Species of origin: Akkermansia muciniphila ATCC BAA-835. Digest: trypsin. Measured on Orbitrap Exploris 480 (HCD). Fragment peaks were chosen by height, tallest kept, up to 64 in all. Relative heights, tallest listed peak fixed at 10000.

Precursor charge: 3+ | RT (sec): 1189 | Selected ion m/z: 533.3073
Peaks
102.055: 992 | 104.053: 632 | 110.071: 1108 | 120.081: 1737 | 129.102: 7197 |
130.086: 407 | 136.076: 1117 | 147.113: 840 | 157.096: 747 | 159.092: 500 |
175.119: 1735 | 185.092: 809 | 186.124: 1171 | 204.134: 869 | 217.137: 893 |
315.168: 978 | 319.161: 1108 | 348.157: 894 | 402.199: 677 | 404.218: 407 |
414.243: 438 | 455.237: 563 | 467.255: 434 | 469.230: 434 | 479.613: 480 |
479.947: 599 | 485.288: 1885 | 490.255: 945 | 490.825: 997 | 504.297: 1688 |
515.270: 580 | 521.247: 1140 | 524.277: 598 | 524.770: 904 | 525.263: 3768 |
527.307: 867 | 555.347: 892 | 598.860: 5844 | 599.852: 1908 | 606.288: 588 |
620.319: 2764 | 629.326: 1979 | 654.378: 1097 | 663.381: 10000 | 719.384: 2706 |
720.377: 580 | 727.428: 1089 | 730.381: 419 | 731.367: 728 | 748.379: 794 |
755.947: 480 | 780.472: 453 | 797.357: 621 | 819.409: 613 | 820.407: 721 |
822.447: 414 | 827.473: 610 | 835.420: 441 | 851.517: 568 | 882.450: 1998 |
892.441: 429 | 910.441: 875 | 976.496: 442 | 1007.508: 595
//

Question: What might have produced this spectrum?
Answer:
1) SGKESELVLRVPQR (confidence 0.99)

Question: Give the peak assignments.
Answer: 663.381 (y11++), 598.860 (y10++), 599.852 (b11++), 485.288 (y12+++), 175.119 (y1+), 504.297 (y13+++), 654.378 (y11-H2O++), 727.428 (y12++), 490.825 (y8++), 102.055 (imm. E), 315.168 (int GKE), 555.347 (y9++), 527.307 (precursor-H2O+++), 731.367 (b7+), 402.199 (b4+), 755.947 (y13++)